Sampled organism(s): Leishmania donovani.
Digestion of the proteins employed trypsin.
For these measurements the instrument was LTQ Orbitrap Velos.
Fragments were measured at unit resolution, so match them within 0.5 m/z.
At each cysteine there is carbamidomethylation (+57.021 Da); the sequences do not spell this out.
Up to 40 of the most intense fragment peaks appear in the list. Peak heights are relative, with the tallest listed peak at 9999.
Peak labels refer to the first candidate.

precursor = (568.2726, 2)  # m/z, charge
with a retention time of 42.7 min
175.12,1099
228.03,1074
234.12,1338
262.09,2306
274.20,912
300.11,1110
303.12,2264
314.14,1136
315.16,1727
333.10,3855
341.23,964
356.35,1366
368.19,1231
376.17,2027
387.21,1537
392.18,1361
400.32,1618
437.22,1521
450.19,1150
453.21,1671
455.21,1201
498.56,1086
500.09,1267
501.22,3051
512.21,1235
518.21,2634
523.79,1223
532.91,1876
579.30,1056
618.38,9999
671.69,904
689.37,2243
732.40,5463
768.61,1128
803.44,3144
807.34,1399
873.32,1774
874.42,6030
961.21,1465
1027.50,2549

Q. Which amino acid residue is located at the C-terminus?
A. Arginine (R)

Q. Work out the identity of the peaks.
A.
y1 175.12
y2 303.12
y3 450.19
y5 618.38
y6 732.40
y7 803.44
y8 874.42
b2 262.09
b3 333.10
b5 518.21
b3-18 315.16
b5-17 501.22
a2 234.12
a4 376.17

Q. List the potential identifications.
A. CTAANPAFQR (99%)

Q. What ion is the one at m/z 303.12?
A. m/z 303.12 is due to y2, that is, the last 2 residues (QR), charge 1+.